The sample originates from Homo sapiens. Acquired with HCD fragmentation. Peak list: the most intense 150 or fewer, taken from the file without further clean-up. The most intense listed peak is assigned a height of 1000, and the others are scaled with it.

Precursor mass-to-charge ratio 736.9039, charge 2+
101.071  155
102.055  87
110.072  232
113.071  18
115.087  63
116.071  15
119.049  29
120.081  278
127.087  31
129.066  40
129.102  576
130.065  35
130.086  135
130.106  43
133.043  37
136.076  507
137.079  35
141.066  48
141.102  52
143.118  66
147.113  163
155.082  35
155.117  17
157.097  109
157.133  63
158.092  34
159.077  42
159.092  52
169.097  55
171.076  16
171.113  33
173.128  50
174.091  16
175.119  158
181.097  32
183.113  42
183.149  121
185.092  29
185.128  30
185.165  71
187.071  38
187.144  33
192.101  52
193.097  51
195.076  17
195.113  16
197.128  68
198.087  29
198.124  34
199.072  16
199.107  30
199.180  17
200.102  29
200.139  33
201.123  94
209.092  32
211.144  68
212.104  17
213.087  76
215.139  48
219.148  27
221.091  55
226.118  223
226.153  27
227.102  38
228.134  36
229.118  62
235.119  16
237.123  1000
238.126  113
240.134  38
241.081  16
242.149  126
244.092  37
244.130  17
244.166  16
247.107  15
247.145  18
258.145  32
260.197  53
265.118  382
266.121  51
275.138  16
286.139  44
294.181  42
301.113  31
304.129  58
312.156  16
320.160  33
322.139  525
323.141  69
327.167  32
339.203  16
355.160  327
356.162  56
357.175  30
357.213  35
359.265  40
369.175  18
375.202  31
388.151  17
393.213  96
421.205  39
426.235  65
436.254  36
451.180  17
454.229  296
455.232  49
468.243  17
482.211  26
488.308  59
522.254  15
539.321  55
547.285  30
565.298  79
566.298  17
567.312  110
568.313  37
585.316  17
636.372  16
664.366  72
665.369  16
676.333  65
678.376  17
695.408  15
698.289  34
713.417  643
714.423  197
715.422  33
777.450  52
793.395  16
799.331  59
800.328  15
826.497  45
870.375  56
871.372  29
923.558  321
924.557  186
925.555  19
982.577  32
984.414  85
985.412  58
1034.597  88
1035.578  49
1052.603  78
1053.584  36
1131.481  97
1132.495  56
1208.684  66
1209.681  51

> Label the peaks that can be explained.
237.123 [a2+], 713.417 [y6+], 129.102 [y1-H2O+], 322.139 [b3+], 136.076 [immonium Y], 265.118 [b2+], 355.160 [internal PQE], 923.558 [y8+], 454.229 [internal PQEV], 226.118 [internal PQ], 714.423 [y6+ 13C], 924.557 [y8+ 13C], 147.113 [y1+], 101.071 [immonium Q], 130.086 [y1-NH3+], 183.149 [internal PL-CO], 238.126 [a2+ 13C], 567.312 [internal PQEVL], 157.097 [internal GV], 393.213 [a4+], 201.123 [internal VE-CO], 1034.597 [y9-H2O+], 102.055 [immonium E], 565.298 [internal PLPQE], 1052.603 [y9+], 664.366 [internal PLPQEV], 323.141 [b3+ 13C], 211.144 [internal PL], 1208.684 [y11+], 229.118 [internal VE], 488.308 [y4+], 304.129 [b3-H2O+], 356.162 [internal PQE 13C], 221.091 [internal YG], 260.197 [y2+], 1209.681 [y11+ 13C], 266.121 [b2+ 13C], 193.097 [internal YG-CO], 455.232 [internal PQEV 13C], 1035.578 [y9-NH3+], 826.497 [y7+], 286.139 [internal GVE], 130.106 [y1-H2O+ 13C], 359.265 [y3+], 421.205 [b4+], 227.102 [internal EP], 568.313 [internal PQEVL 13C], 436.254 [internal PLPQ], 357.213 [y6++], 137.079 [immonium Y 13C], 198.124 [internal PQ-CO], 715.422 [y6+ 13C2], 320.160 [internal YGV], 209.092 [internal EP-H2O], 199.107 [internal EP-CO], 357.175 [internal QEV], 925.555 [y8+ 13C2], 566.298 [internal PLPQE 13C], 468.243 [internal LPQE], 339.203 [internal LPQ], 665.369 [internal PLPQEV 13C], 247.107 [b2-H2O+], 695.408 [y6-H2O+]

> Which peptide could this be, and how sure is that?
* TYGVEPLPQEVLK	0.99

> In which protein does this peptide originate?
DNA replication licensing factor MCM2 (MCM2, P49736), residues 709 to 721.

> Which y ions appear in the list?
y1, y2, y3, y4, y6, y7, y8, y9 and y11.